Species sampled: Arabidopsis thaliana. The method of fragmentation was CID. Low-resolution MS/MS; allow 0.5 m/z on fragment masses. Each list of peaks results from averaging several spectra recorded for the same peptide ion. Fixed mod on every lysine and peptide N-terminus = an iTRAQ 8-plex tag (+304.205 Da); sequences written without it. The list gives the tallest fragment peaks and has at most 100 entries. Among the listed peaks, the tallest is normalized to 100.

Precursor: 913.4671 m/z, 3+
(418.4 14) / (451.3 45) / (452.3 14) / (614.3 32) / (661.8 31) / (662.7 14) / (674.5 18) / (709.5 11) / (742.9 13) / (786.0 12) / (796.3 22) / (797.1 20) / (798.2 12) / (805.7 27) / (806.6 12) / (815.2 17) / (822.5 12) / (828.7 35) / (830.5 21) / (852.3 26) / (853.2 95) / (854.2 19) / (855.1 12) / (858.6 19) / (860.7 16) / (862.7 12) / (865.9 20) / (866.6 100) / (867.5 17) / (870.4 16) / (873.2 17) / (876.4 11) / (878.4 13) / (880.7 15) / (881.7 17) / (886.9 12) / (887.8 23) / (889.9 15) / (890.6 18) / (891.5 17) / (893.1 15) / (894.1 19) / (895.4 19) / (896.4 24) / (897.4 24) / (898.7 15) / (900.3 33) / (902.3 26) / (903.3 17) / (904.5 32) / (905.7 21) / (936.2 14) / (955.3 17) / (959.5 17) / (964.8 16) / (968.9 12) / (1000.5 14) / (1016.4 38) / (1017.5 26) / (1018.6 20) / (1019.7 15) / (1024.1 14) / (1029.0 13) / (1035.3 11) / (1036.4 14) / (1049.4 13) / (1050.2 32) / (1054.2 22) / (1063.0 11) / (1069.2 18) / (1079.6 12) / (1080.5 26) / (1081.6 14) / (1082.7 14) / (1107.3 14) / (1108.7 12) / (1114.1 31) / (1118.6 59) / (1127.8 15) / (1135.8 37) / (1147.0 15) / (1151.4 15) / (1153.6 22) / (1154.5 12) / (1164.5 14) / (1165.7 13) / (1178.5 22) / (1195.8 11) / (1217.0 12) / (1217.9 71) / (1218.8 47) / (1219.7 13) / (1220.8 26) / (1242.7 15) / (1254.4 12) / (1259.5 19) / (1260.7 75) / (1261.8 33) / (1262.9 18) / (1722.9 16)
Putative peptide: Q(deam)AFDEAIAELDTLGEESYK
Probability: 0.90
PTMs: deamidation on Q1; Formula: C107[13C]14H188N26[15N]2O43; Calculated mass: 2737.3795 Da
Peak annotations: 853.2 (b13-H2O++) | 451.3 (y1) | 1016.4 (y6) | 1135.8 (b18-H2O++) | 614.3 (y2) | 1017.5 (y6 isotope) | 1080.5 (b7) | 896.4 (b5) | 830.5 (y4) | 890.6 (b14++) | 959.5 (y5) | 1722.9 (b13) | 452.3 (y1 isotope) | 1081.6 (b7 isotope) | 878.4 (b5-H2O) | 886.9 (y13++) | 1063.0 (b17++)